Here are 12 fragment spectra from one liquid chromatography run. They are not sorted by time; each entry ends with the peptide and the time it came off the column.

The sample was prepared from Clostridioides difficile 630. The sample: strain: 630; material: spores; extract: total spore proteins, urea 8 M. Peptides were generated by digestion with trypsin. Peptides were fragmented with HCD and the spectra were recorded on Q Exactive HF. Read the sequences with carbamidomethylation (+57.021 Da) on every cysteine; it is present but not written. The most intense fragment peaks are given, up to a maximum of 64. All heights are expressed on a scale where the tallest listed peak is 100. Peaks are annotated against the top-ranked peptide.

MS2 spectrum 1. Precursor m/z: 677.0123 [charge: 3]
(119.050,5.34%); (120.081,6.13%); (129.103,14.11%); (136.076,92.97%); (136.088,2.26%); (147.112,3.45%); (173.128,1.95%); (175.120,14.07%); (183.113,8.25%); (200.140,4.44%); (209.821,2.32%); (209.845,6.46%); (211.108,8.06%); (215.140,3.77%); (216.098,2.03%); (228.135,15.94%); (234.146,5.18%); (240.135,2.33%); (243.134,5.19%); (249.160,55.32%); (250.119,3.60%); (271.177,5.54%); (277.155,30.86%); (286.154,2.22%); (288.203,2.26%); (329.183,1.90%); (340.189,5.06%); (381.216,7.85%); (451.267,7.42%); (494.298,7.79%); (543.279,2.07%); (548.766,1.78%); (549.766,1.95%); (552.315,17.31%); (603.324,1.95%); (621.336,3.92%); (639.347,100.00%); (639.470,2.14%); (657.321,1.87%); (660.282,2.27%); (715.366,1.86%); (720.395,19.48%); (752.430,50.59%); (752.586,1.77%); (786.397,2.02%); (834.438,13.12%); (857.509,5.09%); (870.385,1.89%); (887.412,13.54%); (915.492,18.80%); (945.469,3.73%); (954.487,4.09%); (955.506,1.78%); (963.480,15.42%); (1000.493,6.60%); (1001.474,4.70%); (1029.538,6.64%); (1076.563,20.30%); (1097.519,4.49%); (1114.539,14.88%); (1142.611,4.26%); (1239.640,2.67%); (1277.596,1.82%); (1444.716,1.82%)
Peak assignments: 175.120 [y1]; 288.203 [y2]; 451.267 [y3]; 552.315 [y4]; 639.347 [y5]; 752.430 [y6]; 915.492 [y7]; 1029.538 [y8]; 228.135 [b2]; 329.183 [b3]; 715.366 [b6]; 887.412 [b8]; 1000.493 [b9]; 1114.539 [b10]; 1277.596 [b11]; 271.177 [y2-NH3]; 621.336 [y5-H2O]; 1239.640 [y10-H2O]; 211.108 [b2-NH3]; 870.385 [b8-NH3]; 1097.519 [b10-NH3]; 548.766 [b10-H2O 2+]; 200.140 [a2]; 216.098 [int(NT)]; 136.076 [imm. Y]
Putative peptide: LNTEKEGDLNYLSTYLR [secure]
Likely co-fragmented peptide: LYIENPELFSK, charge 2, m/z 676.86; its peaks: 147.112 [y1]; 234.146 [y2]; 277.155 [b2]; 381.216 [y3]; 494.298 [y4]; 720.395 [y6]; 834.438 [y7]; 963.480 [y8]; 1076.563 [y9]
tR = 71.9 min

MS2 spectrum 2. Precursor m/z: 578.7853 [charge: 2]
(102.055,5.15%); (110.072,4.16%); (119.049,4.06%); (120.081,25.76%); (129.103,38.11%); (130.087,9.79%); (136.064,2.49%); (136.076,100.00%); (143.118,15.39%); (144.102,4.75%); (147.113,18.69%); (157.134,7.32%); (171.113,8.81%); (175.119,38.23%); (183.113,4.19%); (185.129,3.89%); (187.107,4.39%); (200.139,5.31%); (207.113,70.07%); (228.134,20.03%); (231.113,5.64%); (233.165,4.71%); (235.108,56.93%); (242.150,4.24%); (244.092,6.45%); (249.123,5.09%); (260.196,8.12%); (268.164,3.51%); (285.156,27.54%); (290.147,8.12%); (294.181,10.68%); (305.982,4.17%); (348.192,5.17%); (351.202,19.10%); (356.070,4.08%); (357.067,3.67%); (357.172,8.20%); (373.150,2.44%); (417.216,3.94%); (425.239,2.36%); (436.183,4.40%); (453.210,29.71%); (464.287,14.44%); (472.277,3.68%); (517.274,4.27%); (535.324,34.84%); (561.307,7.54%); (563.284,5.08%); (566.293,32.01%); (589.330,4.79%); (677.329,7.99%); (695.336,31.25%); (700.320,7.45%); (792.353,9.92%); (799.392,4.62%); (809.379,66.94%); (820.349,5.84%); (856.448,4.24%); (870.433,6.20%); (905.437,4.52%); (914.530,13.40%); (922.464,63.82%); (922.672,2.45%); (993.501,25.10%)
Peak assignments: 175.119 [y1]; 290.147 [y2]; 453.210 [y3]; 566.293 [y4]; 695.336 [y5]; 809.379 [y6]; 922.464 [y7]; 993.501 [y8]; 235.108 [b2]; 348.192 [b3]; 436.183 [y3-NH3]; 677.329 [y5-H2O]; 792.353 [y6-NH3]; 905.437 [y7-NH3]; 207.113 [a2]; 157.134 [int(AL-CO)]; 185.129 [int(AL)]; 200.139 [int(LN-CO)]; 228.134 [int(LN)]; 244.092 [int(NE)]; 102.055 [imm. E]; 136.076 [imm. Y]
Putative peptide: YALNEIYDR [secure]
tR = 52.7 min

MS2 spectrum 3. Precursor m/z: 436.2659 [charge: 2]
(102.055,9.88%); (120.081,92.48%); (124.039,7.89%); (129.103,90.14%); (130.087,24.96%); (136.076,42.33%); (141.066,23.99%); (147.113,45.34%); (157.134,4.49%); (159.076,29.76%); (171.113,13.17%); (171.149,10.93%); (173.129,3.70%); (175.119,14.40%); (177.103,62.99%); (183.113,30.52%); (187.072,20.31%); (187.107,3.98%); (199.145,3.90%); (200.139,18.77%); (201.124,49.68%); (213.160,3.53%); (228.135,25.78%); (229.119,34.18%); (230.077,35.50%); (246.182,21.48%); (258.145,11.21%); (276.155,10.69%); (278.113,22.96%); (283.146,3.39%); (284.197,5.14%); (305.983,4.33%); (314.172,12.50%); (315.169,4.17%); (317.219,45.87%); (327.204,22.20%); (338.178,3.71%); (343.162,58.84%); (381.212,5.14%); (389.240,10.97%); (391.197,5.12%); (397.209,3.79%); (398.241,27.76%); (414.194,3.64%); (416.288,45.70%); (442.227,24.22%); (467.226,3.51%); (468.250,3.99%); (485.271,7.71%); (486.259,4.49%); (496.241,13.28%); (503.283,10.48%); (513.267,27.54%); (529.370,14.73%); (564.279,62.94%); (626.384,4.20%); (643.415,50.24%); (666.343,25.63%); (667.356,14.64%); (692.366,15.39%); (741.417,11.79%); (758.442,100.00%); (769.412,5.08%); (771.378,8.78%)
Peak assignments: 147.113 [y1]; 246.182 [y2]; 317.219 [y3]; 416.288 [y4]; 529.370 [y5]; 643.415 [y6]; 758.442 [y7]; 229.119 [b2]; 343.162 [b3]; 129.103 [y1-H2O]; 130.087 [y1-NH3]; 626.384 [y6-NH3]; 741.417 [y7-NH3]; 201.124 [a2]; 315.169 [a3]; 284.197 [int(IVA)]; 327.204 [int(NIV)]; 398.241 [int(NIVA)]; 442.227 [int(DNIV)]
Putative peptide: IDNIVAVK [secure]
tR = 40.8 min

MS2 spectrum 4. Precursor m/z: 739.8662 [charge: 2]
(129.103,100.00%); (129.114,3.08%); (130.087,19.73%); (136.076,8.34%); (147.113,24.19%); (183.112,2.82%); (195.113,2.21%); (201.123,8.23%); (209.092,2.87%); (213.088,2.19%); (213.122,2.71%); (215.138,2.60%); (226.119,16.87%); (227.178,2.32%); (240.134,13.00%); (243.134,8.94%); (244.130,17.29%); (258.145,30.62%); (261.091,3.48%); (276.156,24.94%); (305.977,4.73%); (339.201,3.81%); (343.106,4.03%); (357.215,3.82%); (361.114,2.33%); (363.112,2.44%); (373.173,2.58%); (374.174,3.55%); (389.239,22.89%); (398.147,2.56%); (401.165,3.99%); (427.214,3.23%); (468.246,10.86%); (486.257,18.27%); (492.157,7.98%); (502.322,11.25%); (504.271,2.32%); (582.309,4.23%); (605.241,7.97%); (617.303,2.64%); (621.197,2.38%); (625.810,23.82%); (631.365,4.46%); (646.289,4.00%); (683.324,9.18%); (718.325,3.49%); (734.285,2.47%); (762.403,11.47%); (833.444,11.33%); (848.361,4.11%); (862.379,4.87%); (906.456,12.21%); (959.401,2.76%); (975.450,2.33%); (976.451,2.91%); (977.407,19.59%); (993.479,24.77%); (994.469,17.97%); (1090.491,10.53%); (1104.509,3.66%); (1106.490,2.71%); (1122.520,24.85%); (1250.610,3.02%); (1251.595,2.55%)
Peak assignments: 147.113 [y1]; 276.156 [y2]; 389.239 [y3]; 502.322 [y4]; 631.365 [y5]; 762.403 [y6]; 833.444 [y7]; 993.479 [y8]; 1122.520 [y9]; 1250.610 [y10]; 625.810 [y10 2+]; 683.324 [y11 2+]; 357.215 [b3]; 486.257 [b4]; 646.289 [b5]; 848.361 [b7]; 977.407 [b8]; 1090.491 [b9]; 129.103 [y1-H2O]; 130.087 [y1-NH3]; 258.145 [y2-H2O]; 976.451 [y8-NH3]; 1104.509 [y9-H2O]; 617.303 [y10-NH3 2+]; 339.201 [b3-H2O]; 468.246 [b4-H2O]; 959.401 [b8-H2O]; 201.123 [a2]; 215.138 [int(EI-CO)]; 243.134 [int(EI)]; 244.130 [int(DK)]; 261.091 [int(ME)]; 373.173 [int(DKE)]; 374.174 [int(MEI)]; 492.157 [int(ECAM)]
Putative peptide: LDKECAMEIIEK [secure]
tR = 49.2 min

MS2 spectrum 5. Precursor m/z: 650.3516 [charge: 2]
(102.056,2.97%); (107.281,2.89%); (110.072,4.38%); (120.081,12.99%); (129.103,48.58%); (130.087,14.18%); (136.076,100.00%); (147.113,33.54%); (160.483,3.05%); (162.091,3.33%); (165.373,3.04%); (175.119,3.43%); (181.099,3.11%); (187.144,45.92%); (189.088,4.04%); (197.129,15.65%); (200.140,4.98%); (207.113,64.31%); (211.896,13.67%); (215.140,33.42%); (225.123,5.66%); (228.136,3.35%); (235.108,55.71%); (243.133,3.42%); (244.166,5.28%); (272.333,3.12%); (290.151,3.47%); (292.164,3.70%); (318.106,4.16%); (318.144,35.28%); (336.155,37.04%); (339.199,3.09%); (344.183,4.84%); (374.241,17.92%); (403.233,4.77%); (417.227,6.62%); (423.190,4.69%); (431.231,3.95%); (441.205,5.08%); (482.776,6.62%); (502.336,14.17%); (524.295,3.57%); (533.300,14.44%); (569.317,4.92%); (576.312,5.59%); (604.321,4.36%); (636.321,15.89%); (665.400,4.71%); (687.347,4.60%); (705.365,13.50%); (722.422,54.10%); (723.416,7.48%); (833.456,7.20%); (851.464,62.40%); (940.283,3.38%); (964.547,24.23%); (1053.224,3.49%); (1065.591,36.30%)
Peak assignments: 147.113 [y1]; 374.241 [y3]; 502.336 [y4]; 665.400 [y5]; 722.422 [y6]; 851.464 [y7]; 964.547 [y8]; 482.776 [y8 2+]; 1065.591 [y9]; 533.300 [y9 2+]; 235.108 [b2]; 336.155 [b3]; 129.103 [y1-H2O]; 130.087 [y1-NH3]; 833.456 [y7-H2O]; 417.227 [y7-H2O 2+]; 524.295 [y9-H2O 2+]; 318.144 [b3-H2O]; 431.231 [b4-H2O]; 207.113 [a2]; 187.144 [int(TL-CO)]; 197.129 [int(TL-H2O)]; 200.140 [int(NI-CO)]; 215.140 [int(TL)]; 225.123 [int(LE-H2O)]; 228.136 [int(NI)]; 243.133 [int(LE)]; 292.164 [int(YK)]; 344.183 [int(TLE)]; 102.056 [imm. E]; 136.076 [imm. Y]
Putative peptide: YATLEGYKNIK [secure]
tR = 35.6 min

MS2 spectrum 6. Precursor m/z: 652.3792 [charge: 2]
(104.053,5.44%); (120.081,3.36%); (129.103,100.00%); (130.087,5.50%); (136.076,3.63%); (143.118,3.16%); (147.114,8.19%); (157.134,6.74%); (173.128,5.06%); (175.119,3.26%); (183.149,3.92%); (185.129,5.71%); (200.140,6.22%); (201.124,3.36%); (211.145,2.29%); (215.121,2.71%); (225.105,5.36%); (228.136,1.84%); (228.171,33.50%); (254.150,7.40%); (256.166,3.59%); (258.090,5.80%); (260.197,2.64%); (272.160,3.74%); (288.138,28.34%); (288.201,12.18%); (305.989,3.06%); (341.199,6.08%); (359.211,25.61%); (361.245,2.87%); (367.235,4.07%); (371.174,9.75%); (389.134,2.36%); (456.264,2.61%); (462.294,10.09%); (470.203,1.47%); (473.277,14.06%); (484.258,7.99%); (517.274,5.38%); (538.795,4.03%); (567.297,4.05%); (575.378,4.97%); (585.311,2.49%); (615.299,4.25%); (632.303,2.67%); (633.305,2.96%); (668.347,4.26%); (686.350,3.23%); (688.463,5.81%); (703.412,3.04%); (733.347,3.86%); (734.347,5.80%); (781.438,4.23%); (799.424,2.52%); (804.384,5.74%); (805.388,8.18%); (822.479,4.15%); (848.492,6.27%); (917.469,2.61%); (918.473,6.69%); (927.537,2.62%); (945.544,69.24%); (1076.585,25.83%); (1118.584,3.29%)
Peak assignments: 147.114 [y1]; 260.197 [y2]; 361.245 [y3]; 462.294 [y4]; 575.378 [y5]; 688.463 [y6]; 848.492 [y7]; 945.544 [y8]; 473.277 [y8 2+]; 1076.585 [y9]; 538.795 [y9 2+]; 228.171 [b2]; 359.211 [b3]; 456.264 [b4]; 129.103 [y1-H2O]; 130.087 [y1-NH3]; 927.537 [y8-H2O]; 211.145 [b2-NH3]; 341.199 [b3-H2O]; 258.090 [int(PC)]; 371.174 [int(PCL)]; 389.134 [int(MPC)]; 484.258 [int(PCLI)]; 585.311 [int(PCLIT)]; 686.350 [int(PCLITT)]; 104.053 [imm. M]
Putative peptide: VKMPCLITTLK [secure]
tR = 64.6 min

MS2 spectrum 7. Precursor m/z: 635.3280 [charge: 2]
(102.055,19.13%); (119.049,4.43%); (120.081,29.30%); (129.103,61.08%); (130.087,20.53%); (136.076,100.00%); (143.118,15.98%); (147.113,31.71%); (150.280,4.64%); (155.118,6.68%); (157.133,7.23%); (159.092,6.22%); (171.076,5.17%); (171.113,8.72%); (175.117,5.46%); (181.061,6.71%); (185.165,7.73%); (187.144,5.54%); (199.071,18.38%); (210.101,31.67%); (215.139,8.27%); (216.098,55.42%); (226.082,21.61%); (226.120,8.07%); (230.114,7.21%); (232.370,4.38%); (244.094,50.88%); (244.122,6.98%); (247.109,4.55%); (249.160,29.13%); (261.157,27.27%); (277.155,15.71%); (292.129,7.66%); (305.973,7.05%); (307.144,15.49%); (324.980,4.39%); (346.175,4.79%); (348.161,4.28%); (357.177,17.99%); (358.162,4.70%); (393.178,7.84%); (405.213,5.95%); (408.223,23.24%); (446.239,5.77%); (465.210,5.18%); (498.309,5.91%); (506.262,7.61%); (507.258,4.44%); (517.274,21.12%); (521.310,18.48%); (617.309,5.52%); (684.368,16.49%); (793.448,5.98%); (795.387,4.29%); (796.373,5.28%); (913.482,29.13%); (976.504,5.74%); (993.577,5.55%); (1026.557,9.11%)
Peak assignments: 147.113 [y1]; 261.157 [y2]; 408.223 [y3]; 521.310 [y4]; 684.368 [y5]; 913.482 [y7]; 1026.557 [y8]; 244.094 [b2]; 357.177 [b3]; 129.103 [y1-H2O]; 130.087 [y1-NH3]; 226.082 [b2-H2O]; 216.098 [a2]; 187.144 [int(LT-CO)]; 215.139 [int(LT)]; 230.114 [int(TQ)]; 249.160 [int(YL-CO)]; 277.155 [int(YL)]; 292.129 [int(QY)]; 393.178 [int(TQY)]; 405.213 [int(QYL)]; 506.262 [int(LTQY)]; 102.055 [imm. E]; 120.081 [imm. F]; 136.076 [imm. Y]
Putative peptide: NELTQYLFNK [secure]
tR = 72.4 min

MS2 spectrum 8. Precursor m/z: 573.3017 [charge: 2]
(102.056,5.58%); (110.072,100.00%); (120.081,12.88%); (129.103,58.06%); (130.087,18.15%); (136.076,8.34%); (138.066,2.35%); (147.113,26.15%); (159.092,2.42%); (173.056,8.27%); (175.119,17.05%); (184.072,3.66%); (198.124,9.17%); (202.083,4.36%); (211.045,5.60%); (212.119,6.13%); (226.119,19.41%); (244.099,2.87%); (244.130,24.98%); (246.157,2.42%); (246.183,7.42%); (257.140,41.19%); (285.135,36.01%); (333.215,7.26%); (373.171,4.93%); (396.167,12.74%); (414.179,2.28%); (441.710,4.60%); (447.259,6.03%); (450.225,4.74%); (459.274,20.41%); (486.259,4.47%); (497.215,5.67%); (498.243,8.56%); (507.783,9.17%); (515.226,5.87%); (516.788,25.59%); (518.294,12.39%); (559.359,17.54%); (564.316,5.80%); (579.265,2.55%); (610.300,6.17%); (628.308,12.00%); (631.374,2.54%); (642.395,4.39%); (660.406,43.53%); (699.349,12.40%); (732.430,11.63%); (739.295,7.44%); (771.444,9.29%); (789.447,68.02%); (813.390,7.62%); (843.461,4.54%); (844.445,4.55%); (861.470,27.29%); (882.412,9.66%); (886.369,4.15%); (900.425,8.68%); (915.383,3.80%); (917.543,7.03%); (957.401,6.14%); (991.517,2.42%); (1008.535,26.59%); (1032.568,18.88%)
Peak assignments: 147.113 [y1]; 246.183 [y2]; 333.215 [y3]; 447.259 [y4]; 518.294 [y5]; 631.374 [y6]; 732.430 [y7]; 861.470 [y8]; 1008.535 [y9]; 285.135 [b2]; 414.179 [b3]; 515.226 [b4]; 628.308 [b5]; 699.349 [b6]; 813.390 [b7]; 900.425 [b8]; 129.103 [y1-H2O]; 130.087 [y1-NH3]; 843.461 [y8-H2O]; 844.445 [y8-NH3]; 991.517 [y9-NH3]; 396.167 [b3-H2O]; 497.215 [b4-H2O]; 610.300 [b5-H2O]; 882.412 [b8-H2O]; 441.710 [b8-H2O 2+]; 257.140 [a2]; 184.072 [int(NS-H2O)]; 202.083 [int(NS)]; 102.056 [imm. E]; 110.072 [imm. H]; 120.081 [imm. F]
Putative peptide: HFETIANSVK [secure]
tR = 30.9 min

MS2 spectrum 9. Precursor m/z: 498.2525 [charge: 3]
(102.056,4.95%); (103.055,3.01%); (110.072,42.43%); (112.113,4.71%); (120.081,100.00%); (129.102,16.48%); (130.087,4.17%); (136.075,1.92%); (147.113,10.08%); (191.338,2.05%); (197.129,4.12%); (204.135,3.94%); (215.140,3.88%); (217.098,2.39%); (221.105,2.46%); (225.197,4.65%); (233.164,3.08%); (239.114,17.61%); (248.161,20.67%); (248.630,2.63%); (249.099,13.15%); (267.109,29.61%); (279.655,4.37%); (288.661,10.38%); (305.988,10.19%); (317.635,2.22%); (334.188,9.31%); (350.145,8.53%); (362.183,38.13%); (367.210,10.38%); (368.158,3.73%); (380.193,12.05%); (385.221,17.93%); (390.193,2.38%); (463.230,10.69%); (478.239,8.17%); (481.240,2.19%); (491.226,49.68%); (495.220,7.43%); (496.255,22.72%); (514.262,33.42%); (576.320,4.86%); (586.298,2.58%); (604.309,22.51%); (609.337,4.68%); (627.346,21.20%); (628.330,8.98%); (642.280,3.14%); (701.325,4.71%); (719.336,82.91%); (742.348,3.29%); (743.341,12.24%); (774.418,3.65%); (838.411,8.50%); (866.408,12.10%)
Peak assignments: 147.113 [y1]; 248.161 [y2]; 385.221 [y3]; 514.262 [y4]; 627.346 [y5]; 774.418 [y6]; 362.183 [b3]; 491.226 [b4]; 604.309 [b5]; 719.336 [b6]; 866.408 [b7]; 129.102 [y1-H2O]; 130.087 [y1-NH3]; 367.210 [y3-H2O]; 496.255 [y4-H2O]; 248.630 [y4-H2O 2+]; 609.337 [y5-H2O]; 586.298 [b5-H2O]; 701.325 [b6-H2O]; 481.240 [b8-H2O 2+]; 197.129 [a2]; 334.188 [a3]; 463.230 [a4]; 838.411 [a7]; 221.105 [int(HT-H2O)]; 239.114 [int(HT)]; 249.099 [int(HE-H2O)]; 267.109 [int(HE)]; 350.145 [int(EHT-H2O)]; 368.158 [int(EHT)]; 380.193 [int(LHE)]; 495.220 [int(HEID)]; 102.056 [imm. E]; 110.072 [imm. H]; 120.081 [imm. F]
Putative peptide: [Gln->pyro-Glu]-QLHEIDFLEHTK [secure]
tR = 69.7 min

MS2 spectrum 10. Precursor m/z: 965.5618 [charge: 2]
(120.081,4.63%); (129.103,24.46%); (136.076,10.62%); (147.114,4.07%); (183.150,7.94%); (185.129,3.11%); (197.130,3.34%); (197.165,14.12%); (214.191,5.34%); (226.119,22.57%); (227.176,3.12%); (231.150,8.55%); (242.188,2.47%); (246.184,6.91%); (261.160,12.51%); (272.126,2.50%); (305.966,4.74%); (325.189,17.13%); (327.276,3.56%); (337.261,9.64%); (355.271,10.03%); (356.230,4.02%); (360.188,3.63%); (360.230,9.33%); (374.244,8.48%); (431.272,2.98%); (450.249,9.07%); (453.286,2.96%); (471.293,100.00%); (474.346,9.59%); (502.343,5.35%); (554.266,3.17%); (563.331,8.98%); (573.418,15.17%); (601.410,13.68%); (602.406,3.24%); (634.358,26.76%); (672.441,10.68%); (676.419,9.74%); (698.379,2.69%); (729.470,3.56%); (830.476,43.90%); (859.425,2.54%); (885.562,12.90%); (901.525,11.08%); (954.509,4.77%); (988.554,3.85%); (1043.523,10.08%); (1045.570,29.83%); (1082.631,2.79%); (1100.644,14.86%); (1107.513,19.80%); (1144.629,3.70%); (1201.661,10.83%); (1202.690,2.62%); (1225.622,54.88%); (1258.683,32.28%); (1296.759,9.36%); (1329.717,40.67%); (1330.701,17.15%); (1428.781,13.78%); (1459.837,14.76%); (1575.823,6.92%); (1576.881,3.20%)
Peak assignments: 147.114 [y1]; 246.184 [y2]; 374.244 [y3]; 471.293 [y4]; 634.358 [y5]; 830.476 [y7]; 901.525 [y8]; 988.554 [y9]; 1045.570 [y10]; 1144.629 [y11]; 1201.661 [y12]; 1258.683 [y13]; 1329.717 [y14]; 1428.781 [y15]; 1575.823 [y16]; 242.188 [b2]; 355.271 [b3]; 502.343 [b4]; 601.410 [b5]; 672.441 [b6]; 729.470 [b7]; 885.562 [b9]; 1100.644 [b12]; 1296.759 [b14]; 1459.837 [b15]; 129.103 [y1-H2O]; 356.230 [y3-H2O]; 453.286 [y4-H2O]; 337.261 [b3-H2O]; 1082.631 [b12-H2O]; 214.191 [a2]; 327.276 [a3]; 474.346 [a4]; 573.418 [a5]; 197.130 [int(PV)]; 226.119 [int(PQ)]; 227.176 [int(IL)]; 261.160 [int(LF)]; 325.189 [int(PQV)]; 360.230 [int(LFV)]; 120.081 [imm. F]; 136.076 [imm. Y]
Putative peptide: KILFVAGGVGSAPVYPQVK [secure]
tR = 72.2 min

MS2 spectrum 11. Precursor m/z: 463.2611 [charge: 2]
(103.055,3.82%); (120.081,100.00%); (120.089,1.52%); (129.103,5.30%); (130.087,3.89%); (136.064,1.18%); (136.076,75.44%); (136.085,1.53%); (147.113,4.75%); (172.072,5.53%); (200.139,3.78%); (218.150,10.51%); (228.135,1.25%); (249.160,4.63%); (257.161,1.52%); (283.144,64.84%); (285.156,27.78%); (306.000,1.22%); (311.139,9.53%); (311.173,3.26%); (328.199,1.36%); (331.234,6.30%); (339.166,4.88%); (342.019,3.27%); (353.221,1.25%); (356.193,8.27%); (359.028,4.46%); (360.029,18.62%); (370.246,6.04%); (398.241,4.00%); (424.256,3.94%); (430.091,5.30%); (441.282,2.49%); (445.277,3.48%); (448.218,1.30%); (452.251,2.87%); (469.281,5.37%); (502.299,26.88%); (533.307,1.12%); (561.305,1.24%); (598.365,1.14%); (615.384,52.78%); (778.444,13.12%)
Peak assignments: 147.113 [y1]; 218.150 [y2]; 331.234 [y3]; 445.277 [y4]; 502.299 [y5]; 615.384 [y6]; 778.444 [y7]; 311.139 [b2]; 129.103 [y1-H2O]; 130.087 [y1-NH3]; 200.139 [y2-H2O]; 283.144 [a2]; 172.072 [int(GN)]; 228.135 [int(NL)]; 285.156 [int(IGN)]; 356.193 [int(GNLA)]; 398.241 [int(IGNL)]; 448.218 [int(YIGN)]; 120.081 [imm. F]; 136.076 [imm. Y]
Putative peptide: FYIGNLAK [secure]
tR = 57.9 min

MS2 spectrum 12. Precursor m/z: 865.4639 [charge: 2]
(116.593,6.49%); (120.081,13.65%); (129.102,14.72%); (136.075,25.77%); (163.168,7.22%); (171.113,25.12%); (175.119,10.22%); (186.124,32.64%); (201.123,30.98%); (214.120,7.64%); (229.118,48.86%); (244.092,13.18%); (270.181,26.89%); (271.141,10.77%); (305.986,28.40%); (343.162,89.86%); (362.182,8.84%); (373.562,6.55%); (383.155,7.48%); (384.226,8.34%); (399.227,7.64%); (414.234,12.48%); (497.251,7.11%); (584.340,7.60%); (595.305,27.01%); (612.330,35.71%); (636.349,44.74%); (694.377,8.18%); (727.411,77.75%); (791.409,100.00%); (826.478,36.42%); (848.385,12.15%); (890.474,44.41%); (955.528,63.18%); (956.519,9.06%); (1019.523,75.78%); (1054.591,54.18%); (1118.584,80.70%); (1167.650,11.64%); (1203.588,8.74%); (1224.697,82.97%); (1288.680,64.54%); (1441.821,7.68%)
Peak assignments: 175.119 [y1]; 791.409 [y7]; 890.474 [y8]; 1019.523 [y9]; 1118.584 [y10]; 1288.680 [y12]; 694.377 [y13 2+]; 229.118 [b2]; 343.162 [b3]; 612.330 [b6]; 727.411 [y7-CH4SO]; 826.478 [y8-CH4SO]; 1054.591 [y10-CH4SO]; 1224.697 [y12-CH4SO]; 636.349 [y12-NH3 2+]; 595.305 [b6-NH3]; 201.123 [a2]; 584.340 [a6]; 171.113 [int(GL)]; 186.124 [int(NV-CO)]; 214.120 [int(NV)]; 244.092 [int(EN)]; 270.181 [int(VGL)]; 271.141 [int(NVG)]; 384.226 [int(NVGL)]
Putative peptide: VENVGLVEVPM[Oxidation]GTTLR [secure]
tR = 69.3 min